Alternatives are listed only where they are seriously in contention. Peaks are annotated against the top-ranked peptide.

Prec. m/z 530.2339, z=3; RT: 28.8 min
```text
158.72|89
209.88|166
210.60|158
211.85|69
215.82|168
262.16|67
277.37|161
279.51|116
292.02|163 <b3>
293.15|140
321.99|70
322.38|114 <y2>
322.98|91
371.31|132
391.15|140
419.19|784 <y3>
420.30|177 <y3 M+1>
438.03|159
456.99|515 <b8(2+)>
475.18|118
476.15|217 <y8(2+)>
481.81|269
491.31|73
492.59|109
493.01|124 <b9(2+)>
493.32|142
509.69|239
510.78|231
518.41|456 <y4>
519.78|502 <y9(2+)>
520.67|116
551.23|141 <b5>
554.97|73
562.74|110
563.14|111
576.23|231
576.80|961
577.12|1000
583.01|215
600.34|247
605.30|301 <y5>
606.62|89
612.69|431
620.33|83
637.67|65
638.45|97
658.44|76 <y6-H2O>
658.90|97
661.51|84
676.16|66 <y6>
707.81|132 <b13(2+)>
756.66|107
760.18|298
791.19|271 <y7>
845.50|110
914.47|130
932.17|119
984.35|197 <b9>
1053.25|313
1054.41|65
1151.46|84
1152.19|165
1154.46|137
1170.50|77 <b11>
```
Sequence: AGYQMSC[Carbamidomethyl]DASVPFR
Confidence in the match: 0.99
Modified residues: carbamidomethylation on C7
Formula: C67H101N19O22S2
Calculated monoisotopic mass: 1587.6810 Da
Bond coverage: 10 of 13
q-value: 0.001
Protein: Galectin (A0AAU7BBU7)
Neutral mass: 1587.680 Da
Order not fixed by the main ion series: A1-Y3, Q4-M5

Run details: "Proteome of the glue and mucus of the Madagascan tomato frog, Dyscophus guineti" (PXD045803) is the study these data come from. Biological source: Dyscophus guineti. Experimental condition: time: adult. The protein sample was treated with trypsin for digestion. Instrument used: Q Exactive. Expect fragment mass errors of up to 0.5 m/z.